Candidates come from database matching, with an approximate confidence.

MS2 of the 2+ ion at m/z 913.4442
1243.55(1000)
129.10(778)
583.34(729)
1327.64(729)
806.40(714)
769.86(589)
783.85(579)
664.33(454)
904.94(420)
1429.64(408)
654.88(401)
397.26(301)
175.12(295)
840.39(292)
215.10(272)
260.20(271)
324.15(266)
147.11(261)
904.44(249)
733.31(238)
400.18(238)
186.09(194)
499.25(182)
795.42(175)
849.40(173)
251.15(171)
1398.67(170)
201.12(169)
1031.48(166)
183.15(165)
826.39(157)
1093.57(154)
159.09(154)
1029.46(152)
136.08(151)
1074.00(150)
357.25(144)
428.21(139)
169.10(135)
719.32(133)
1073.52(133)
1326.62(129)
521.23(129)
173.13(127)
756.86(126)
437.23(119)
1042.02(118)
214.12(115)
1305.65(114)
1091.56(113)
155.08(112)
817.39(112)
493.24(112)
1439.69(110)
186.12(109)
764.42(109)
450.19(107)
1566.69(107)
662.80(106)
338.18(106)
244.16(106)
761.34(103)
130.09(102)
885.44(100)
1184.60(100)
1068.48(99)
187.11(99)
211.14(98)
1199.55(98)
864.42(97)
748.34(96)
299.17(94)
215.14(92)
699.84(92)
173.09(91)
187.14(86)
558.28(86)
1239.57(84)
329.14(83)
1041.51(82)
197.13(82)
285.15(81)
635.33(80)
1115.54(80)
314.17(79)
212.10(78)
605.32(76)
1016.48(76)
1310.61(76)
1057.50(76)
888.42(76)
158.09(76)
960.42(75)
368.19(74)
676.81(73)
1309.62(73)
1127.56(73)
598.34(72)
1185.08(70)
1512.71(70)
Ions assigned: none
Peptide candidates: no confident match
Neutral mass: 1824.874 Da

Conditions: Organisms in this study: Homo sapiens and Mus musculus. The proteins underwent trypsin digestion. The measurements were made on Q Exactive.